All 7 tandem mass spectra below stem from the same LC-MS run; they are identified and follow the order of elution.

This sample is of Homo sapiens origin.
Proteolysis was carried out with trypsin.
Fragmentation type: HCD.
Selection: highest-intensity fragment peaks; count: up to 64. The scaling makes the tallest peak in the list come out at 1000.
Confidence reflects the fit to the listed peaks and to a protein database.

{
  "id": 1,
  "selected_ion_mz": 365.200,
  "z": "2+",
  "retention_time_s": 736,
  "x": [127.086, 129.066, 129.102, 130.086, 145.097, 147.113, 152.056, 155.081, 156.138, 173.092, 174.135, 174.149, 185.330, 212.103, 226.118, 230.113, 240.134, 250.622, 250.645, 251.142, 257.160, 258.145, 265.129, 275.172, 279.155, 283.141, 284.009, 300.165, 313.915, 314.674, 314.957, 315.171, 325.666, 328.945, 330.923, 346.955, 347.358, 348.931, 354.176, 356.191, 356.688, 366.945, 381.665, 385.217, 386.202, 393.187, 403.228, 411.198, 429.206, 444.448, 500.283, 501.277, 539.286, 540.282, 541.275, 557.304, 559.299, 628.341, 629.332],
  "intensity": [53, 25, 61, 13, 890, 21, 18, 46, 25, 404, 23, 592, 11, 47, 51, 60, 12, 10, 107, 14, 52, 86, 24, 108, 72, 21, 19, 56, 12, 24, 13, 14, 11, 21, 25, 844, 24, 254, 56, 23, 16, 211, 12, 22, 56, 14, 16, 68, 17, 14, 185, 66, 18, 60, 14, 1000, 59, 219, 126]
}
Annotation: 147.11 -> y1; 275.17 -> y2; 403.23 -> y3; 500.28 -> y4; 250.65 -> y4++; 557.30 -> y5; 279.16 -> y5++; 628.34 -> y6; 314.67 -> y6++; 173.09 -> b2; 230.11 -> b3; 129.10 -> y1-H2O; 130.09 -> y1-NH3; 257.16 -> y2-H2O; 258.15 -> y2-NH3; 385.22 -> y3-H2O; 386.20 -> y3-NH3; 540.28 -> y5-NH3; 155.08 -> b2-H2O; 212.10 -> b3-H2O; 145.10 -> a2; 356.19 -> precursor-H2O++; 356.69 -> precursor-NH3++; 129.07 -> int(AG); 226.12 -> int(PQ); 283.14 -> int(GPQ); 354.18 -> int(PQQ); 411.20 -> int(GPQQ)
Possible peptides:
* TAGPQQK	99%
Species: Homo sapiens
Observed mass: 728.385 Da

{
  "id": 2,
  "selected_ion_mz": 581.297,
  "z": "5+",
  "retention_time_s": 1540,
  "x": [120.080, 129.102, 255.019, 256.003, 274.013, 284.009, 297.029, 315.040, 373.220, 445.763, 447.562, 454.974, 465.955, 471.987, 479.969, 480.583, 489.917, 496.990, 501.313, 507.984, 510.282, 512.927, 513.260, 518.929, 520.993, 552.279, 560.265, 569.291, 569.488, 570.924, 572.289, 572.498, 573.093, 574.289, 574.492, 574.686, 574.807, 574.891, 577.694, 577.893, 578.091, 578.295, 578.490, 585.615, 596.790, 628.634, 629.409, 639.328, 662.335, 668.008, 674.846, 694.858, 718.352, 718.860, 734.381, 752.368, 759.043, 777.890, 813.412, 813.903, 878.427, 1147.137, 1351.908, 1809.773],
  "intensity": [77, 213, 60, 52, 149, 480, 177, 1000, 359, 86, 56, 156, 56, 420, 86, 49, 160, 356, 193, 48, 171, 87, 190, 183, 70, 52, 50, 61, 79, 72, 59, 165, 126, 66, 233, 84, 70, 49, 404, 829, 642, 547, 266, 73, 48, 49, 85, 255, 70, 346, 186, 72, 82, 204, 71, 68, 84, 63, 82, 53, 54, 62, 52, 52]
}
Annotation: 373.22 -> y3; 501.31 -> y4; 629.41 -> y5; 445.76 -> y7++; 510.28 -> y8++; 574.81 -> y9++; 639.33 -> y10++; 674.85 -> y11++; 718.35 -> y12++; 668.01 -> y17+++; 734.38 -> b13++; 489.92 -> b13+++; 777.89 -> b14++; 518.93 -> b14+++; 813.41 -> b15++; 585.62 -> b16+++; 628.63 -> b17+++; 569.29 -> b10-NH3++; 577.69 -> precursor-H2O^5; 577.89 -> precursor-NH3^5; 120.08 -> immonium F; 578.09 -> precursor-NH3^5 13C; 578.30 -> precursor-NH3^5 13C2; 578.49 -> precursor-NH3^5 13C3
Possible peptides:
* [Acetyl]-SSRKQGSQPRGQQSAEEENFKKPTR	90%
Species: Homo sapiens
Observed mass: 2901.449 Da

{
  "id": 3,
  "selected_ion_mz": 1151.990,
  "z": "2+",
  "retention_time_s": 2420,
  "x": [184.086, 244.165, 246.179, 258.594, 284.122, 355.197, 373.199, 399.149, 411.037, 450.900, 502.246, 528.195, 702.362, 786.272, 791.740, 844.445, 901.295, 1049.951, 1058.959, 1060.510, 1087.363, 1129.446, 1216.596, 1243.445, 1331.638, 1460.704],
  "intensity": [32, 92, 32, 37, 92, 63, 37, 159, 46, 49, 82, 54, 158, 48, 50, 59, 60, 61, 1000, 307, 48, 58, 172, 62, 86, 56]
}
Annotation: 244.17 -> y2; 373.20 -> y3; 502.25 -> y4; 702.36 -> y6; 844.45 -> y8; 1060.51 -> y10; 1216.60 -> y12; 1331.64 -> y13; 1460.70 -> y14; 1058.96 -> y20++; 284.12 -> b3; 1087.36 -> b10; 1243.45 -> b12; 355.20 -> y3-H2O; 1049.95 -> y20-H2O++; 399.15 -> int(PGED); 528.20 -> int(PGEDE)
Possible peptides:
* DAPGEDEEEDGVSEAASLEEPK	90%
Species: Homo sapiens
Observed mass: 2301.965 Da

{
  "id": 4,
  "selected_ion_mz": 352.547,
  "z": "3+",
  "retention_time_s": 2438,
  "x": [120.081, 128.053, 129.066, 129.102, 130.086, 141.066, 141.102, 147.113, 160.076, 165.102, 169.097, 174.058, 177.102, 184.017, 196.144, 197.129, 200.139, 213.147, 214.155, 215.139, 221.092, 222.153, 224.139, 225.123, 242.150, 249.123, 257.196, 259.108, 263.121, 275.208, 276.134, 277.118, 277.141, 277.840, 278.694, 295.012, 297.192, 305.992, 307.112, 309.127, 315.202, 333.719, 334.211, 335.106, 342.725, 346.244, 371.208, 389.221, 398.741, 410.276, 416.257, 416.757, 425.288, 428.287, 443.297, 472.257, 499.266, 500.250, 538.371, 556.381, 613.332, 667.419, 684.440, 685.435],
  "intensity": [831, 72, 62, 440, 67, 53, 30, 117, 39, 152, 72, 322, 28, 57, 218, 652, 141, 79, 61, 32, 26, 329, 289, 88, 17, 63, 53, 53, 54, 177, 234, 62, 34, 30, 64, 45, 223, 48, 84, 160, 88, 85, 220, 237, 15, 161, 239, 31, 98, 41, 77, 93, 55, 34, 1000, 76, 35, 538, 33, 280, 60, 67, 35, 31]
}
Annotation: 147.11 -> y1; 275.21 -> y2; 346.24 -> y3; 443.30 -> y4; 222.15 -> y4++; 556.38 -> y5; 278.69 -> y5++; 684.44 -> y6; 342.73 -> y6++; 416.26 -> y7++; 277.84 -> y7+++; 225.12 -> b2; 500.25 -> b4; 613.33 -> b5; 129.10 -> y1-H2O; 130.09 -> y1-NH3; 257.20 -> y2-H2O; 425.29 -> y4-H2O; 667.42 -> y6-NH3; 334.21 -> y6-NH3++; 197.13 -> a2; 472.26 -> a4; 141.10 -> int(PA-CO); 169.10 -> int(PA); 200.14 -> int(AK); 214.16 -> int(QL-CO); 242.15 -> int(QL); 276.13 -> int(FQ); 297.19 -> int(PAK); 389.22 -> int(LFQ); 410.28 -> int(LPAK); 120.08 -> immonium F
Possible peptides:
* [Gln->pyro-Glu]-QLFQLPAKK	99%
Species: Homo sapiens
Observed mass: 1054.619 Da

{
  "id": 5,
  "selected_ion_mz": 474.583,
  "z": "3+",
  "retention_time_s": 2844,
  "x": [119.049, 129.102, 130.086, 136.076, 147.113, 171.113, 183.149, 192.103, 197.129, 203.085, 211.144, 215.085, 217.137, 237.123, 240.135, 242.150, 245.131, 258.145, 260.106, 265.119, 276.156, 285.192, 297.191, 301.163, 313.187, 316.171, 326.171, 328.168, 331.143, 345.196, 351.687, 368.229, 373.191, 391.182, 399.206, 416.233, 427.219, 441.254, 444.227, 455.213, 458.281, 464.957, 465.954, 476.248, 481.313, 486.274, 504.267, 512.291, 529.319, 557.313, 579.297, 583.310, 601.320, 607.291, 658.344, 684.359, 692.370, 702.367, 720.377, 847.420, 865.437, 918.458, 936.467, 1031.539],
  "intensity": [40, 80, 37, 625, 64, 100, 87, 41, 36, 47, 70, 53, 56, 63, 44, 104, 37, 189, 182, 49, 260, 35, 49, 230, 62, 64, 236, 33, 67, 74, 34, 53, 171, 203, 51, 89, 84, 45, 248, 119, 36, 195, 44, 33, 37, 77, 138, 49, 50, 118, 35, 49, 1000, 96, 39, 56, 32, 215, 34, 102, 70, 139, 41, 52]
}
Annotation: 147.11 -> y1; 276.16 -> y2; 391.18 -> y3; 504.27 -> y4; 601.32 -> y5; 301.16 -> y5++; 702.37 -> y6; 351.69 -> y6++; 865.44 -> y7; 936.47 -> y8; 171.11 -> b2; 242.15 -> b3; 373.19 -> b4; 486.27 -> b5; 557.31 -> b6; 720.38 -> b7; 129.10 -> y1-H2O; 130.09 -> y1-NH3; 258.15 -> y2-H2O; 583.31 -> y5-H2O; 684.36 -> y6-H2O; 847.42 -> y7-H2O; 345.20 -> a4; 458.28 -> a5; 529.32 -> a6; 183.15 -> int(PL-CO); 203.09 -> int(AM); 211.14 -> int(PL); 217.14 -> int(ML-CO); 237.12 -> int(YT-CO); 245.13 -> int(ML); 260.11 -> int(GAM); 265.12 -> int(YT); 316.17 -> int(AML); 326.17 -> int(PLD); 427.22 -> int(TPLD); 455.21 -> int(PLDE); 136.08 -> immonium Y
Possible peptides:
* IGAMLAYTPLDEK	99%
Observed mass: 1420.727 Da

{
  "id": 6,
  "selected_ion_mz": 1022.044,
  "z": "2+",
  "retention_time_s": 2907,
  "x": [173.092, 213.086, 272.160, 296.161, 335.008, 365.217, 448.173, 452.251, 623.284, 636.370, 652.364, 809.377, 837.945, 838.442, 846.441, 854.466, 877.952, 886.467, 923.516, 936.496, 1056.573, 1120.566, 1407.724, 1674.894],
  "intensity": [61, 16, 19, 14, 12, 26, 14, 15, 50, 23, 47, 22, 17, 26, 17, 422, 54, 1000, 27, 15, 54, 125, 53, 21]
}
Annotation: 623.28 -> y6; 809.38 -> y8; 1120.57 -> y11; 1407.72 -> y14; 1674.89 -> y17; 837.95 -> y17++; 886.47 -> y18++; 173.09 -> b2; 272.16 -> b3; 636.37 -> b7; 923.52 -> b10; 1056.57 -> y11-CH4SO; 854.47 -> y18-CH4SO++; 877.95 -> y18-NH3++; 365.22 -> int(AVPP); 452.25 -> int(PPGLS); 838.44 -> y17++ 13C
Possible peptides:
* TAVPPGLSSLPLTSVGNTGM[Oxidation]K	90%
Observed mass: 2042.073 Da

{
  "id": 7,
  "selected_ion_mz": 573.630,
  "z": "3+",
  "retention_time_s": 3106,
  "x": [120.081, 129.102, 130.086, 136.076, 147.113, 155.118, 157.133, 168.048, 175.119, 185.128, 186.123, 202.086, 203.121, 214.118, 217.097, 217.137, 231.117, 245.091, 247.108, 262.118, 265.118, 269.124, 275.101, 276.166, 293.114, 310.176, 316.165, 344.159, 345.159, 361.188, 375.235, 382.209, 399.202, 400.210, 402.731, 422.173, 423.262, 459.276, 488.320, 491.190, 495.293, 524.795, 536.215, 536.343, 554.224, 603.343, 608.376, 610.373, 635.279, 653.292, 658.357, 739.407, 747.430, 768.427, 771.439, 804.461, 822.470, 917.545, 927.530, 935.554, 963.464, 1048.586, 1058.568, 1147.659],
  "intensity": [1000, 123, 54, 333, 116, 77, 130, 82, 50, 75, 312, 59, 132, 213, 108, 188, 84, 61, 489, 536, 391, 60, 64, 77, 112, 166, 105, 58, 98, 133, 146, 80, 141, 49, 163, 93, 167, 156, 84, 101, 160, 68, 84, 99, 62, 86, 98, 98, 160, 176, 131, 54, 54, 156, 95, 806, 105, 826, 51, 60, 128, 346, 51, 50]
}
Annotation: 147.11 -> y1; 310.18 -> y2; 423.26 -> y3; 536.34 -> y4; 822.47 -> y7; 935.55 -> y8; 293.11 -> b2; 554.22 -> b4; 653.29 -> b5; 129.10 -> y1-H2O; 130.09 -> y1-NH3; 804.46 -> y7-H2O; 402.73 -> y7-H2O++; 917.55 -> y8-H2O; 459.28 -> y8-H2O++; 1048.59 -> y9-H2O; 524.80 -> y9-H2O++; 1147.66 -> y10-H2O; 275.10 -> b2-H2O; 422.17 -> b3-H2O; 536.22 -> b4-H2O; 635.28 -> b5-H2O; 265.12 -> a2; 186.12 -> int(NV-CO); 203.12 -> int(VM-CO); 214.12 -> int(NV); 231.12 -> int(VM); 262.12 -> int(FN); 345.16 -> int(NVM); 361.19 -> int(FNV); 120.08 -> immonium F; 136.08 -> immonium Y
Possible peptides:
* EYFNVMLGTQLLYK	90%
Observed mass: 1717.868 Da